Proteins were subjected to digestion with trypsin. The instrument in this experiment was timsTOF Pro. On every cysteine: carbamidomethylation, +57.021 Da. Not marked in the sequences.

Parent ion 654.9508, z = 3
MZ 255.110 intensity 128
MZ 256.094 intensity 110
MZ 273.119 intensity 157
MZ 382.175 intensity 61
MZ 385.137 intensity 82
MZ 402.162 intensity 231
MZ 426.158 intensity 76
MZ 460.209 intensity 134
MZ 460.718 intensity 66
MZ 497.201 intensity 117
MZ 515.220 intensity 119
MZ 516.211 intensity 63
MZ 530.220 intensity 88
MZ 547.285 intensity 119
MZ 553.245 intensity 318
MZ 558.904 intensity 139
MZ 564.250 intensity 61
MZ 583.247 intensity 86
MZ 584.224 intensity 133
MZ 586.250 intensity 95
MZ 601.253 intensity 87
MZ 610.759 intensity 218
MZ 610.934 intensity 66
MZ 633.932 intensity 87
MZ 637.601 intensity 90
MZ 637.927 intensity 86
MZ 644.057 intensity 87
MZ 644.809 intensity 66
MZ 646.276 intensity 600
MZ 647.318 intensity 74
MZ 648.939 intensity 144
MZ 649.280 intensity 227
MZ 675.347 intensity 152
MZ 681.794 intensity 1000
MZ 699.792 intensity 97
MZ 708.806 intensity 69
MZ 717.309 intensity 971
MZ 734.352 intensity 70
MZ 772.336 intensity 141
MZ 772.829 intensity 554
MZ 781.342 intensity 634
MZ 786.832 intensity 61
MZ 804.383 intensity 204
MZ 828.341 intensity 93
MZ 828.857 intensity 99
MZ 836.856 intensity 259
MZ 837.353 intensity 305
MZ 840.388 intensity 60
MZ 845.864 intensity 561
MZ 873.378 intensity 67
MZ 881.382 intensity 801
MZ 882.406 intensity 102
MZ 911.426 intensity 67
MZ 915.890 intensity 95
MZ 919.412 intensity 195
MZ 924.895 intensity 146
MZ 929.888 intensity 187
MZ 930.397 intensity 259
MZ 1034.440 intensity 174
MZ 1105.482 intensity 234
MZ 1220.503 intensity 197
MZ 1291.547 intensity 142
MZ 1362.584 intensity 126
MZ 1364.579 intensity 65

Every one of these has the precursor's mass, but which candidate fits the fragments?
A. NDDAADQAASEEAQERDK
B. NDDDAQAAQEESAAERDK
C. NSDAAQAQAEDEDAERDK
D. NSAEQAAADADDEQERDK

D, i.e. NSAEQAAADADDEQERDK.

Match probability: 99%
Peak annotations:
* 255.110 = b3-H2O
* 256.094 = b3-NH3
* 273.119 = b3
* 385.137 = b4-NH3
* 402.162 = b4
* 460.209 = y7²⁺
* 530.220 = b5
* 547.285 = y4
* 553.245 = y9²⁺
* 583.247 = b6-H2O
* 584.224 = b6-NH3
* 601.253 = b6
* 610.759 = y10²⁺
* 646.276 = y11²⁺
* 648.939 = precursor-H2O³⁺
* 649.280 = precursor-NH3³⁺
* 675.347 = y5
* 681.794 = y12²⁺
* 708.806 = y13-NH3²⁺
* 717.309 = y13²⁺
* 772.336 = y14-H2O²⁺
* 772.829 = y14-NH3²⁺
* 781.342 = y14²⁺
* 804.383 = y6
* 836.856 = y15-H2O²⁺
* 837.353 = y15-NH3²⁺
* 845.864 = y15²⁺
* 881.382 = y16²⁺
* 915.890 = y17-H2O²⁺
* 919.412 = y7
* 924.895 = y17²⁺
* 1034.440 = y8
* 1105.482 = y9
* 1220.503 = y10
* 1291.547 = y11
* 1362.584 = y12